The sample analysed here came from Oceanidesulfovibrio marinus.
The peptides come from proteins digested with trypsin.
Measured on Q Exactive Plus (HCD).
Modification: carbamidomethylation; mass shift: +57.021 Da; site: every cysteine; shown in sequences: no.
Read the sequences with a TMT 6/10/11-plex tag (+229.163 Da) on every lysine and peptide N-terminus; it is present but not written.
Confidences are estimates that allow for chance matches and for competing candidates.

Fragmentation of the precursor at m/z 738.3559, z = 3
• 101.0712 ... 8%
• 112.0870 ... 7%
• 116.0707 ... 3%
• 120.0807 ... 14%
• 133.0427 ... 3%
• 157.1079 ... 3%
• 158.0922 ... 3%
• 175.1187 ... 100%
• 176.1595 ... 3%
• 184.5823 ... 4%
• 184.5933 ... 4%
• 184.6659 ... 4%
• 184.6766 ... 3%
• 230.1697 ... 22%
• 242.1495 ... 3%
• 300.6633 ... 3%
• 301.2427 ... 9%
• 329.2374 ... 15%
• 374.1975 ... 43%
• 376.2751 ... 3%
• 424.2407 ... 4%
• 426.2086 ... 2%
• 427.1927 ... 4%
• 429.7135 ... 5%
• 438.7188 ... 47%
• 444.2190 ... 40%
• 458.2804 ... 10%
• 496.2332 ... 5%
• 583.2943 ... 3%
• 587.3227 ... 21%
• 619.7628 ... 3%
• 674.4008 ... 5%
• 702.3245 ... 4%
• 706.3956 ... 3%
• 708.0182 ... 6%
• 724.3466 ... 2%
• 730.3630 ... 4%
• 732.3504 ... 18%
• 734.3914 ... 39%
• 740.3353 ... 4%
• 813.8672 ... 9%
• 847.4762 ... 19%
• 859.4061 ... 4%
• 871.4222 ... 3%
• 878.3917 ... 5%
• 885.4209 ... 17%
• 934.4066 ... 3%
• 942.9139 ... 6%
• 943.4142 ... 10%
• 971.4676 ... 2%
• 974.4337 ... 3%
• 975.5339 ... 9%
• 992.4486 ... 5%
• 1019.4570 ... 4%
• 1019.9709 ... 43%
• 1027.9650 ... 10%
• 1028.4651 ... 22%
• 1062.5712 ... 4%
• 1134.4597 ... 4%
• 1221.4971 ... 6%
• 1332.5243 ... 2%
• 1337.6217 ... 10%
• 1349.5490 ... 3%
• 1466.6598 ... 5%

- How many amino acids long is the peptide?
  Number of residues: 16.

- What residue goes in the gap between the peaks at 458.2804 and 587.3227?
  Between the peaks lies a gap of 129.0423, matching glutamate (E), for which the residue mass is 129.0426.

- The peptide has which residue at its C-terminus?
  Arginine, written R.

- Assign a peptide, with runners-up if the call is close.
  #1 VEEFIQSCDEFRPGDR (prob. 0.99)

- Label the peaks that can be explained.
  - Imm-Q, 101.0712
- Imm-R-17, 112.0870
- Imm-F, 120.0807
- Imm-C(cam), 133.0427
- y1-18, 157.1079
- y1-17, 158.0922
- y1, 175.1187
- tag ion, 230.1697
- int(IQ), 242.1495
- y5^2, 300.6633
- a1, 301.2427
- b1, 329.2374
- y6^2, 374.1975
- y4-18, 426.2086
- y4-17, 427.1927
- y7-18^2, 429.7135
- y7^2, 438.7188
- y4, 444.2190
- b2, 458.2804
- y8^2, 496.2332
- y5-17, 583.2943
- b3, 587.3227
- y10^2, 619.7628
- a4, 706.3956
- y6-17, 730.3630
- prec-18^3, 732.3504
- b4, 734.3914
- y12^2, 740.3353
- y13^2, 813.8672
- b5, 847.4762
- y7-17, 859.4061
- y14^2, 878.3917
- b12^2, 885.4209
- y15-17^2, 934.4066
- y15^2, 942.9139
- y15^2 iso1, 943.4142
- y8-17, 974.4337
- b6, 975.5339
- b15^2, 1019.9709
- b7, 1062.5712
- y9-17, 1134.4597
- y10-17, 1221.4971
- b9, 1337.6217
- y11-17, 1349.5490
- b10, 1466.6598

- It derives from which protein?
  Pyruvate kinase (pyk, A0A6P1ZEY1), residues 433 to 448.

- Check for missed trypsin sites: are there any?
  Missed sites: 0.

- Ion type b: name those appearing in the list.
  b1, b2, b3, b4, b5, b6, b7, b9, b10, b12 and b15.

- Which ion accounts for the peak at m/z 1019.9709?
  The ion at m/z 1019.9709 is b15^2, corresponding to the first 15 residues (VEEFIQSCDEFRPGD), charge 2+.